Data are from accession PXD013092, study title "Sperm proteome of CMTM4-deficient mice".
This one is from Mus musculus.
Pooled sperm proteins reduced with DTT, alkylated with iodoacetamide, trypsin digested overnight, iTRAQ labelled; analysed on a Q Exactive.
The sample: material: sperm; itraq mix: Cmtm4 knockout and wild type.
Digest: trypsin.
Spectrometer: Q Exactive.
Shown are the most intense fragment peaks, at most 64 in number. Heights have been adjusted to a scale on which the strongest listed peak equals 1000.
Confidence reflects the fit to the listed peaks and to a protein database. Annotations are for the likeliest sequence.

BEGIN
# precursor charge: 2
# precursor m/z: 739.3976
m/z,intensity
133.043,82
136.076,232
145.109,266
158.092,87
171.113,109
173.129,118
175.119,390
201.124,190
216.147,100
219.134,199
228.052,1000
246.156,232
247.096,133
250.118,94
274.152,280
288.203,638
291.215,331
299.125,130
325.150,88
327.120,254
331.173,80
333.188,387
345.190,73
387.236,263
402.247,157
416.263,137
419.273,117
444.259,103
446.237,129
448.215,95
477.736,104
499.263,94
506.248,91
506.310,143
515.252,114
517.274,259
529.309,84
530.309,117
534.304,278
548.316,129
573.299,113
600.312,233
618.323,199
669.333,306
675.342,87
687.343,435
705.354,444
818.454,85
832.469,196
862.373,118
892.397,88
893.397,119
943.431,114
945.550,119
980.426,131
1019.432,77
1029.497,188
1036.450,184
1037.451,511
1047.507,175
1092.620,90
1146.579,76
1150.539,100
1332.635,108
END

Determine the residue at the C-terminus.
Leucine or isoleucine (L/I)

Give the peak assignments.
219.134 -> y(2); 216.147 -> b(1); 345.190 -> b(2); 446.237 -> b(3); 517.274 -> b(4); 618.323 -> b(5); 705.354 -> b(6); 1047.507 -> b(10); 1146.579 -> b(11); 201.124 -> y(2)-H2O; 499.263 -> b(4)-H2O; 600.312 -> b(5)-H2O; 687.343 -> b(6)-H2O; 1029.497 -> b(10)-H2O; 145.109 -> tag ion

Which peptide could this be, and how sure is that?
(itraq4)-AETATSPTSGVISL
Conf.: almost certain
Alternative assignments: none in contention

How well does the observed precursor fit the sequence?
+0.9 ppm, based on a calculated m/z of 739.3969.

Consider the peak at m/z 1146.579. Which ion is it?
Identity of m/z 1146.579: b(11) - the first 11 residues (AETATSPTSGV), charge 1+.